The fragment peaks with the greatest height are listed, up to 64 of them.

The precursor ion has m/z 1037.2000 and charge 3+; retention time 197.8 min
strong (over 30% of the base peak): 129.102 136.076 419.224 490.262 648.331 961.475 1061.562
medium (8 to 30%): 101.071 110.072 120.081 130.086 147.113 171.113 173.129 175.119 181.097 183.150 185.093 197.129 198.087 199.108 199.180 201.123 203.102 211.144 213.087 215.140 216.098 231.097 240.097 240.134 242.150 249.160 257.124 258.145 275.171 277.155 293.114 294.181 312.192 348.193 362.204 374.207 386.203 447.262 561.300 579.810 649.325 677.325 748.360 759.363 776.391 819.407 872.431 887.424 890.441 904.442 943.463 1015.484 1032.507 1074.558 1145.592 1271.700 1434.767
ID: SGIQQYAAAALPTLYSQ[+0.9840]SLLQQQSAAGSQK (0.75) / SGIQQYAAAALPTLYSQSLLQQQSAAGSQK as its M+1 isotope (0.25)
Observed mass: 3108.578 Da
Fragment matches (top candidate):
147.11: y1
275.17: y2
362.20: y3
419.22: y4
490.26: y5
561.30: y6
648.33: y7
776.39: y8
904.44: y9
1032.51: y10
1145.59: y11
258.15: b3
386.20: b4
677.33: b6
748.36: b7
819.41: b8
890.44: b9
961.48: b10
1074.56: b11
129.10: y1-H2O
130.09: y1-NH3
759.36: y8-NH3
887.42: y9-NH3
1015.48: y10-NH3
240.13: b3-H2O
872.43: b9-H2O
943.46: b10-H2O
171.11: GI internal
173.13: SL-CO internal
181.10: PT-H2O internal
183.15: LP-CO internal
197.13: TL-H2O internal
198.09: QS-H2O internal
199.11: PT internal
201.12: SL internal
211.14: LP internal
215.14: TL internal
216.10: QS internal
242.15: IQ internal
249.16: LY-CO internal
257.12: QQ internal
277.16: LY internal
294.18: LPT-H2O internal
312.19: LPT internal
101.07: imm(Q)
136.08: imm(Y)

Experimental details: Sample from Homo sapiens. Sample details: material: peripheral blood mononuclear cells; treatment: untreated control; extract: nuclear proteins; method: Q Exactive LC-MS/MS. Precursors were fragmented using HCD.